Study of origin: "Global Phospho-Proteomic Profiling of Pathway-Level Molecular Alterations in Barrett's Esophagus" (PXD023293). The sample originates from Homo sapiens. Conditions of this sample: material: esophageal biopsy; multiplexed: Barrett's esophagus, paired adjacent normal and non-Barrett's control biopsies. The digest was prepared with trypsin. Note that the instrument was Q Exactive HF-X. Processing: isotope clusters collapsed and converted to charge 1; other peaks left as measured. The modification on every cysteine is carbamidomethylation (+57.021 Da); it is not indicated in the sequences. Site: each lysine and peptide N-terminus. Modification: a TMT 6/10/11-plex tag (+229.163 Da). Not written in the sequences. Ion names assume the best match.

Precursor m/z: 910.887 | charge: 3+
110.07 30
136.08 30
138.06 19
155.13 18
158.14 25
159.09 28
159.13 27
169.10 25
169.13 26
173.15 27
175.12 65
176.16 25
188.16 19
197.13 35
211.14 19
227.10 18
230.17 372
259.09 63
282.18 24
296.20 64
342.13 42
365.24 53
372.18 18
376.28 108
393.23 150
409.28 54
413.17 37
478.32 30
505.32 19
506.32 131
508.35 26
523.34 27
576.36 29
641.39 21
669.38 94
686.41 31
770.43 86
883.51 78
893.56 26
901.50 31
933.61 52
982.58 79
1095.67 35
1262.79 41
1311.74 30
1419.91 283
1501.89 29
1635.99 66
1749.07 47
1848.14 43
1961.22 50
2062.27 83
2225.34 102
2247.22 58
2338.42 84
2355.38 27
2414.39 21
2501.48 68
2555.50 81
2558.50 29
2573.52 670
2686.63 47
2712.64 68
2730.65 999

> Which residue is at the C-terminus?
The residue is lysine (K).

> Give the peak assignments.
376.28,y1
505.32,y2
576.36,y3
933.61,y4
1419.91,y6
1635.99,y8
1749.07,y9
1848.14,y10
1961.22,y11
2062.27,y12
2225.34,y13
2338.42,y14
393.23,b1
506.32,b2
669.38,b3
770.43,b4
883.51,b5
982.58,b6
1095.67,b7
1311.74,b9
2355.38,b14
365.24,a1
478.32,a2
641.39,a3
2730.65,p
136.08,immonium Y
230.17,tag ion

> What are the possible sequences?
YLYTLVITDKEKAEK, probability 99%

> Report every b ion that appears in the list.
b1, b2, b3, b4, b5, b6, b7, b9 and b14.

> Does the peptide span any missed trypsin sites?
Cleavage did not occur after K10 and K12; the total is 2.

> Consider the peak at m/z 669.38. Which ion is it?
The ion b3 accounts for m/z 669.38: the first 3 residues (YLY), charge 1+.